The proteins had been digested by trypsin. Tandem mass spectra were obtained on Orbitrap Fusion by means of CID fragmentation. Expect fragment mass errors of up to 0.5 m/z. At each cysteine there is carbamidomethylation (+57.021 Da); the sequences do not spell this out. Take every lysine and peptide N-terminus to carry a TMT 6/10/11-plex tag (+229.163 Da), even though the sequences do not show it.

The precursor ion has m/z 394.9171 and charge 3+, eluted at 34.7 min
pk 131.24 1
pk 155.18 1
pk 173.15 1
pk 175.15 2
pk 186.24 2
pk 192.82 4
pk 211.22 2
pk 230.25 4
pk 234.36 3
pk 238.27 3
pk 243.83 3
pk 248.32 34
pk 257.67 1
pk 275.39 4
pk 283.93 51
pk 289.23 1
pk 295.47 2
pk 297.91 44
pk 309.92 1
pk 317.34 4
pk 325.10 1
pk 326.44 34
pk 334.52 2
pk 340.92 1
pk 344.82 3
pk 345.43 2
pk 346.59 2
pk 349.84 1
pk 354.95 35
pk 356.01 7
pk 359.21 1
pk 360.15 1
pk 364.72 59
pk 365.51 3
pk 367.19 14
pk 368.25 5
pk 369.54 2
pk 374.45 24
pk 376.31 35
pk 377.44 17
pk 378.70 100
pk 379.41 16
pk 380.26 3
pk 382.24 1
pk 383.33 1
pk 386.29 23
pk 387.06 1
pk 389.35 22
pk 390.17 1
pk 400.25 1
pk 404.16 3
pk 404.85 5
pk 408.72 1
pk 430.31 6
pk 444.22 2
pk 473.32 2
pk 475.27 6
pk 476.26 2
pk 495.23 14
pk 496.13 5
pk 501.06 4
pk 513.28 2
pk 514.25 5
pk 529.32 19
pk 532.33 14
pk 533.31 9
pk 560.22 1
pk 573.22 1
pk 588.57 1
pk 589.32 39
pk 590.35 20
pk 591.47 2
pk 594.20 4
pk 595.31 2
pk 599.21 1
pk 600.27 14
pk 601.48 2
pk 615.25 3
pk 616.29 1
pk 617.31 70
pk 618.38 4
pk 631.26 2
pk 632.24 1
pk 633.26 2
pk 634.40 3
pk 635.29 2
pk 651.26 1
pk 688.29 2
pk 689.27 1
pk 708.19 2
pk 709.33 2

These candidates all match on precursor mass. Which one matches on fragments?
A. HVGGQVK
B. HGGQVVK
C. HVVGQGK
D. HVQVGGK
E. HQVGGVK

Option: E; peptide: HQVGGVK. b and y ions with a match: 9 for A, 9 for B, 7 for C, 9 for D and 19 for E.

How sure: 99%
Peak assignments:
b(3)^2: 297.91
y(4): 589.32
b(5)^2: 354.95
y(1): 376.31
b(4)^2: 326.44
b(2)^2: 248.32
y(3): 532.33
b(1): 367.19
b(2): 495.23
y(2): 475.27
b(2) M+1: 496.13
b(6)^2: 404.16
y(5)^2: 344.82
y(2) M+1: 476.26